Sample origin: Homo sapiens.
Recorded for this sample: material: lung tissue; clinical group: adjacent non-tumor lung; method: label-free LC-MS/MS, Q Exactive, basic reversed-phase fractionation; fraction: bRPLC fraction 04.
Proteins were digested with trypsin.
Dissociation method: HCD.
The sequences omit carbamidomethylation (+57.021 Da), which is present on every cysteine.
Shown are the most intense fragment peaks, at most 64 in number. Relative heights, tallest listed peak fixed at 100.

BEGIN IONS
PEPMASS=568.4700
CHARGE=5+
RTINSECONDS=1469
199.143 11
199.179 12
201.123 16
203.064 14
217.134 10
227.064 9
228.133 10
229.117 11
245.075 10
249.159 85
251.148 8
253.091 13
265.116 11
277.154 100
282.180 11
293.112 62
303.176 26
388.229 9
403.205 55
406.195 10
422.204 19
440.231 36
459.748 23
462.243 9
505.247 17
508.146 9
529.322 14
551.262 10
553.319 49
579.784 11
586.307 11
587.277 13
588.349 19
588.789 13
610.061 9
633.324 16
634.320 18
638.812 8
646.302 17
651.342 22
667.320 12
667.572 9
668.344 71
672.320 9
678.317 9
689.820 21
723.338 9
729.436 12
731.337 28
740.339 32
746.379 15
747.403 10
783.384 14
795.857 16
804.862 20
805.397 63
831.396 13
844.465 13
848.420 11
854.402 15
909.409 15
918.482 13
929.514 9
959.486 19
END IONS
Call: (+43.01)-EDDSIRPFKVETSDEEIHDLHQR
Estimated probability: 99%
Chemical formula: C119H184N36O45 | Calculated monoisotopic mass: 2837.3216 Da | Matched intensity: 40% | Protein's organism: Homo sapiens | Observed mass: 2837.314 Da | Order not fixed by the main ion series: E1-K9, Q22-R23
Peak labels:
y2: 303.176
y3: 440.231
y4: 553.319
y5: 668.344
y6: 805.397
y6++: 403.205
y7: 918.482
y7++: 459.748
y9++: 588.789
y10++: 646.302
y11++: 689.820
y12++: 740.339
y13++: 804.862
y14++: 854.402
y9-H2O++: 579.784
y12-H2O++: 731.337
y13-H2O++: 795.857
internal-RPFK: 529.322